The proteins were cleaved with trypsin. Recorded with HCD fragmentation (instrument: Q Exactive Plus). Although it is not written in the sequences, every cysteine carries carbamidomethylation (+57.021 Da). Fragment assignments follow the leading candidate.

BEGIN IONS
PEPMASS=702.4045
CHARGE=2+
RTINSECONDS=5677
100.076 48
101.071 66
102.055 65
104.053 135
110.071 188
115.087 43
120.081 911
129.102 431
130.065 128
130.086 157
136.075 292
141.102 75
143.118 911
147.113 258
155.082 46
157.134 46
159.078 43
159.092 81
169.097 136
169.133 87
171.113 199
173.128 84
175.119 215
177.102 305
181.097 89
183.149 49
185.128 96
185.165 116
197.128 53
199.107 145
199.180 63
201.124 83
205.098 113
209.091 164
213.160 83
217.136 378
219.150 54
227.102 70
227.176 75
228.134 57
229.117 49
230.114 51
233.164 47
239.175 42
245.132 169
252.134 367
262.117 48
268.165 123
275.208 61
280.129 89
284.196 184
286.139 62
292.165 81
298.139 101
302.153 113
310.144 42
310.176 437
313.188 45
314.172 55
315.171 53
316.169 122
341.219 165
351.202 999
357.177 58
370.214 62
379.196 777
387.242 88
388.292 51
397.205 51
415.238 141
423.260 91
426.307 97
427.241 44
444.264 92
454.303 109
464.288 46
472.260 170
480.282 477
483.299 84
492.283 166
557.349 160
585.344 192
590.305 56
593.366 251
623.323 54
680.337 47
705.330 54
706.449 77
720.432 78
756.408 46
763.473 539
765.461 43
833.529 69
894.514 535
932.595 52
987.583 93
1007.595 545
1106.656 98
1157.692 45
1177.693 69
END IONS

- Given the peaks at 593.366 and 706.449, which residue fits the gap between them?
  The interval measures 113.083 and matches leucine or isoleucine (L/I), residue mass 113.084.

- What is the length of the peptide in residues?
  Its length is 13 residues.

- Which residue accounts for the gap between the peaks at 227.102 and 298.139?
  The two peaks differ by 71.037; this matches alanine (A), residue mass 71.037.

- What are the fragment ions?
  379.196 (b4-H2O); 1007.595 (y9); 763.473 (y7); 894.514 (y8); 480.282 (y4); 310.176 (y2); 129.102 (y1-H2O); 136.075 (imm. Y); 147.113 (y1); 593.366 (y5); 284.196 (AVL internal); 492.283 (b5-H2O); 341.219 (GILG internal); 209.091 (b2-H2O); 130.086 (y1-NH3); 199.107 (a2); 415.238 (AVLM internal); 104.053 (imm. M); 268.165 (PAV internal); 302.153 (LMG internal); 298.139 (b3); 1106.656 (y10); 423.260 (y3); 280.129 (b3-H2O); 292.165 (y2-H2O); 706.449 (y6); 227.102 (b2); 1177.693 (y11); 102.055 (a1); 623.323 (b6-H2O); 397.205 (b4); 680.337 (b7-H2O)

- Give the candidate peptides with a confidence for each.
  EPAVLMGILGIYK (0.99)

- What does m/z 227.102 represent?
  The peak at m/z 227.102 is b2: the first 2 residues (EP), charge 1+.